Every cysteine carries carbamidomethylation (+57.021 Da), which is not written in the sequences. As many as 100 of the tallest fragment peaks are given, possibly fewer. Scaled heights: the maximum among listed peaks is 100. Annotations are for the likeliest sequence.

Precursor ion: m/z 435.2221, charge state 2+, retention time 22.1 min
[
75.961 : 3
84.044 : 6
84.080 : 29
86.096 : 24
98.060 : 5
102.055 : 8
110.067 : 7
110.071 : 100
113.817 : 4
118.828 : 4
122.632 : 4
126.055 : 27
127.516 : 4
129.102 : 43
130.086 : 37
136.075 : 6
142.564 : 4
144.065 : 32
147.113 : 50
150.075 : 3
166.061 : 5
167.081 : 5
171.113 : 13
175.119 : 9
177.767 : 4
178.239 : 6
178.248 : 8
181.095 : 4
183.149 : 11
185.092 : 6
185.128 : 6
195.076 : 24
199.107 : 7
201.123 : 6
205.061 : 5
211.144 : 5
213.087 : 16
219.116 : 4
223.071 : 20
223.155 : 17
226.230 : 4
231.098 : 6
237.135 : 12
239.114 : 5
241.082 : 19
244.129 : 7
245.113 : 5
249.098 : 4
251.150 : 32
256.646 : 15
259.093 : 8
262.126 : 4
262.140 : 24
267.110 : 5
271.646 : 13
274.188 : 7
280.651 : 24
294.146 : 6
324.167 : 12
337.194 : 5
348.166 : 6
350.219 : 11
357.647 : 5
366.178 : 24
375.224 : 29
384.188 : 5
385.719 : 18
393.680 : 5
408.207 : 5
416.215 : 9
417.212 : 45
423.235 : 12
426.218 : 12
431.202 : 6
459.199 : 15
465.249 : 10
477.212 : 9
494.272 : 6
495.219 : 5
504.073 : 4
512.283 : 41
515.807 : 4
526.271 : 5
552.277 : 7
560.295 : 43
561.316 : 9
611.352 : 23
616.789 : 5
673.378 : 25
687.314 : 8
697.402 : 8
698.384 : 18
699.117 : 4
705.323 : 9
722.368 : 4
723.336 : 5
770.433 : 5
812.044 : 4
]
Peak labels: 110.071 -> Imm-H, 147.113 -> y(1), 129.102 -> y(1)-H2O, 512.283 -> y(4), 130.086 -> y(1)-NH3, 144.065 -> a(1), 84.080 -> Imm-K-NH3, 375.224 -> y(3), 86.096 -> Imm-L/I, 262.140 -> y(2), 366.178 -> int. HLD, 611.352 -> y(5), 241.082 -> b(2)-H2O, 698.384 -> y(6), 256.646 -> y(4)^2+, 426.218 -> parent-H2O^2+, 324.167 -> int. SVH, 350.219 -> int. VHL, 465.249 -> int. VHLD, 477.212 -> b(4)-H2O, 705.323 -> b(6)-H2O, 102.055 -> Imm-E, 259.093 -> b(2), 244.129 -> y(2)-H2O, 494.272 -> y(4)-H2O, 84.044 -> Imm-E-H2O, 231.098 -> a(2), 245.113 -> y(2)-NH3, 723.336 -> b(6), 495.219 -> b(4)
Best candidate: (+42.01)-ESVHLDK 0.85
Modifications: acetylation on the N-terminus
Calculated mass: 868.4290 Da
Precursor mass error: +0.7 ppm
Bonds covered: 6 of 6
Taxon: Prevotella intermedia
Observed mass: 868.430 Da

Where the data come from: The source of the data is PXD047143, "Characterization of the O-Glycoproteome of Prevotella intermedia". The material is from Prevotella intermedia ATCC 25611 = DSM 20706. The sample: strain: ATCC 25611. The proteins had been digested by trypsin. The fragmentation method was HCD, and the measurements were made on Orbitrap Fusion Lumos.